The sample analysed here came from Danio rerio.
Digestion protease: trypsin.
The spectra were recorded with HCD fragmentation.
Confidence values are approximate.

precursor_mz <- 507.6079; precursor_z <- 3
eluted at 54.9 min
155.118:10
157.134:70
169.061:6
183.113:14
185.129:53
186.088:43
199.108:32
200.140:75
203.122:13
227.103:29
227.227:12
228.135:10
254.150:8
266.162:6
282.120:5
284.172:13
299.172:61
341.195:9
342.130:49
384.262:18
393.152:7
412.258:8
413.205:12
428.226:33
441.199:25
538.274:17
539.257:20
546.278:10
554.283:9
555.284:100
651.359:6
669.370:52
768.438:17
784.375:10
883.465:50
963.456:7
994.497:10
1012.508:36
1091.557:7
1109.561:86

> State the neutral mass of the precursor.
1519.802 Da, found by subtracting 1.00728 from the m/z and multiplying the difference by 3.

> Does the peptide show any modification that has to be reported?
No modification to report.

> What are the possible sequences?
{"LANIPEDVIQSGHK": "99%"}

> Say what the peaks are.
a2: 157.13
b2: 185.13
internal AN: 186.09
internal PE-CO: 199.11
internal NI-CO: 200.14
internal PE: 227.10
internal NI: 228.14
y2-H2O: 266.16
internal SGH: 282.12
y2: 284.17
b3: 299.17
y3: 341.20
internal PED: 342.13
a4: 384.26
b4: 412.26
y4: 428.23
internal PEDV: 441.20
y5-H2O: 538.27
y5-NH3: 539.26
y10-H2O++: 546.28
internal PEDVI: 554.28
y10++: 555.28
y6-H2O: 651.36
y6: 669.37
y7: 768.44
y8: 883.47
y9-H2O: 994.50
y9: 1012.51
y10-H2O: 1091.56
y10: 1109.56